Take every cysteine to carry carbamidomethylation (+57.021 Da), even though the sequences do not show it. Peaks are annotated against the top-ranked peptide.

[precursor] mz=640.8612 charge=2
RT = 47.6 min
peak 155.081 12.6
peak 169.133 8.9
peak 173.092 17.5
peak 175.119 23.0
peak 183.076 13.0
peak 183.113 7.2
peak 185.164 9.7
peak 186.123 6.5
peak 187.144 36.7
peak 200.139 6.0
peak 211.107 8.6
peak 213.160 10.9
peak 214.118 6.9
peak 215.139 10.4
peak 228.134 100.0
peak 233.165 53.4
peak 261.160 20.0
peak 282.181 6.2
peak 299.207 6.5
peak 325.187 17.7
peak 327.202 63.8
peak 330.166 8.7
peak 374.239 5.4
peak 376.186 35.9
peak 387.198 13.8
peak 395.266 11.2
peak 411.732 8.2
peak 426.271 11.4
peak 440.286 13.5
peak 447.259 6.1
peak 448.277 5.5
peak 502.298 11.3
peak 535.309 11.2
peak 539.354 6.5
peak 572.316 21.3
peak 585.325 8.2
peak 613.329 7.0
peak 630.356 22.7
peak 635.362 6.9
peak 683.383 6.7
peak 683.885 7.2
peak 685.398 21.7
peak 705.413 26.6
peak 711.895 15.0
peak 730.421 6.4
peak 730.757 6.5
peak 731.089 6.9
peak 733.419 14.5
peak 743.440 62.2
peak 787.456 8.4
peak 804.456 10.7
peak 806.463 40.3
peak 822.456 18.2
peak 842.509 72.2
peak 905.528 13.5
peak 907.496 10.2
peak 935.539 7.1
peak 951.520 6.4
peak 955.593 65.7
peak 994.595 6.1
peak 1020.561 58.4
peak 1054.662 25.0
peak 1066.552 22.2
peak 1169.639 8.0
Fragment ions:
- y1-H2O, 215.139
- a2, 233.165
- b2, 261.160
- b3, 376.186
- y3, 448.277
- y4, 535.309
- y6, 705.413
- y7, 806.463
- y8, 905.528
- y9, 1020.561
Putative peptide: FLDVTGLSSKK(hib) - 0.45; else FLDVTGLSSK(hib)K - 0.45
Positional isomers that this scan does not fully resolve.

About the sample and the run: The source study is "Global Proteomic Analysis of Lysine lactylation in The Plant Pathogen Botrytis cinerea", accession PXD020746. Recorded for this sample: organism: Botrytis cinerea; strain: B05.10; material: mycelium; genotype: wild type; medium: YEPD; extract: anti-lactyllysine enriched tryptic peptides. Digestion protease: trypsin. Setup: Q Exactive HF, HCD.